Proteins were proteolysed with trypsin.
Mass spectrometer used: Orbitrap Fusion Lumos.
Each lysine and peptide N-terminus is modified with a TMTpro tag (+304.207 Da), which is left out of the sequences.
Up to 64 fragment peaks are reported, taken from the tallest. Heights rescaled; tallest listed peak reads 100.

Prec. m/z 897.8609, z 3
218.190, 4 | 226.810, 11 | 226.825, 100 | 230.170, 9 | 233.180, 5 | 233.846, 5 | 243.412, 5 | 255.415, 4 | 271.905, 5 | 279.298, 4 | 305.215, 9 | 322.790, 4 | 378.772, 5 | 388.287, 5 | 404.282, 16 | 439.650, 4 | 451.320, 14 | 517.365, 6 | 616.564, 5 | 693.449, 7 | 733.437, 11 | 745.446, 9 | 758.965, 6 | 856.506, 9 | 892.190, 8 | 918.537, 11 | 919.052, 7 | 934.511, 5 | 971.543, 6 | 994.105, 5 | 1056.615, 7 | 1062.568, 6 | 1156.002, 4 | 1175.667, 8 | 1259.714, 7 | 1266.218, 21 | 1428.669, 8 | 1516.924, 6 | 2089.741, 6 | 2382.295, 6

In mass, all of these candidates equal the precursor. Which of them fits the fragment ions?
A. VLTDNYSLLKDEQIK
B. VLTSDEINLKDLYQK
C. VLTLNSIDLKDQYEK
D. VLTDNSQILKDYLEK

D. Per candidate, the matched b and y ions number 4 for A, 3 for B, 4 for C and 14 for D.

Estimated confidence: secure
What each peak is: b1 (404.28), y1 (451.32), b4 (733.44), b11²⁺ (918.54), whole tag (305.22), y4 (856.51), b8 (1175.67), prec-NH3³⁺ (892.19), y3 (693.45), b13²⁺ (1056.62), y7 (1516.92), y7²⁺ (758.97), b2 (517.37), b7 (1062.57), y5 (971.54), b6 (934.51)